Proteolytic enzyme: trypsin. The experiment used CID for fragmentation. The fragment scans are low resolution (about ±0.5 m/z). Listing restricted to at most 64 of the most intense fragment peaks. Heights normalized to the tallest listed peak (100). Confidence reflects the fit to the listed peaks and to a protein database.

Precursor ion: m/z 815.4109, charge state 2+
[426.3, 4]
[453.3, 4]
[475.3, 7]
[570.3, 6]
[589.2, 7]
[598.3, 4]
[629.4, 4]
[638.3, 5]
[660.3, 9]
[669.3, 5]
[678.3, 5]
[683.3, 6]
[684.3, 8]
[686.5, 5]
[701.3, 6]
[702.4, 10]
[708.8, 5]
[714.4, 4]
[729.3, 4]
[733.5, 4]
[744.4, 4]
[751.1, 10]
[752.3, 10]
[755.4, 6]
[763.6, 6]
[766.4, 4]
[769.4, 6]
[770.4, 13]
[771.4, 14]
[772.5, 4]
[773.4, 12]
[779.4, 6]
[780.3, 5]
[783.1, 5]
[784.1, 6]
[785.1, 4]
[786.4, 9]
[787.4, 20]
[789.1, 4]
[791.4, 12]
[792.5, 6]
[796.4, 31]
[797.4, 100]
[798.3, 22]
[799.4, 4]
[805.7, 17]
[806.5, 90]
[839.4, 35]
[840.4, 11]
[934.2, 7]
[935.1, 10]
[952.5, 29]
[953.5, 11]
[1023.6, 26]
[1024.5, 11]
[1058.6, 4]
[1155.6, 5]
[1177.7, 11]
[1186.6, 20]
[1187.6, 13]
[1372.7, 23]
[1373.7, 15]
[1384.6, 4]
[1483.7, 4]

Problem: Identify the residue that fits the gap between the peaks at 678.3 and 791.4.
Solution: They sit 113.1 apart, and that matches leucine or isoleucine (L/I) (residue mass 113.1).

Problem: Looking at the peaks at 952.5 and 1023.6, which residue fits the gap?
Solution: The residue matching the gap of 71.1 is alanine (A), residue mass 71.0.

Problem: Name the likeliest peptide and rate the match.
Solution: EKGEYALSNYTQVK (0.99)

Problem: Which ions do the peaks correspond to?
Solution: 426.3 [b4-H2O], 475.3 [y4], 589.2 [b5-H2O], 638.3 [y5], 660.3 [b6-H2O], 678.3 [b6], 751.1 [y13++], 752.3 [y6], 773.4 [b7-H2O], 791.4 [b7], 792.5 [b7 iso1], 806.5 [prec-H2O++], 839.4 [y7], 840.4 [y7 iso1], 952.5 [y8], 953.5 [y8 iso1], 1023.6 [y9], 1024.5 [y9 iso1], 1155.6 [b10], 1186.6 [y10], 1187.6 [y10 iso1], 1372.7 [y12], 1373.7 [y12 iso1], 1384.6 [b12]

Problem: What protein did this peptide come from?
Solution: Aldehyde dehydrogenase domain-containing protein (CHLRE_12g500150v5, A0A2K3D399), residues 509 to 522.

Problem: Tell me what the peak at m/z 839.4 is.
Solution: That peak, m/z 839.4, is y7: the last 7 residues (SNYTQVK), charge 1+.

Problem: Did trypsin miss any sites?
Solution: 1 missed, following K2.

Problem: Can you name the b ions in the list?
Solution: b6, b7, b10 and b12.